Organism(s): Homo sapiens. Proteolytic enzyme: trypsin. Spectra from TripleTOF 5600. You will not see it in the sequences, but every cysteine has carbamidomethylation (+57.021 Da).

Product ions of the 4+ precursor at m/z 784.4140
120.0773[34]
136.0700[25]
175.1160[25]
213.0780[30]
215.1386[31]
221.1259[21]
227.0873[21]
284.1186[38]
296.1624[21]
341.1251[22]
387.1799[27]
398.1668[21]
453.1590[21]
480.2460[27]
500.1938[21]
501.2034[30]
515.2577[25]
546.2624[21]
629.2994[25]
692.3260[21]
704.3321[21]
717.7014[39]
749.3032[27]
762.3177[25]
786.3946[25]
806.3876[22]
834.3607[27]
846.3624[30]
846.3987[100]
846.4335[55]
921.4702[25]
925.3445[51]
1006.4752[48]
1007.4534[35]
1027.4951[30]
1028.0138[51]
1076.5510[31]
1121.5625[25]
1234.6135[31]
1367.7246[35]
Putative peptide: LLTDTLELTLGVTPEGNPPTLLPSQETER 0.60
Fragment annotation:
mz,ion
846.3987,y7
1367.7246,y12
480.2460,y8++
175.1160,y1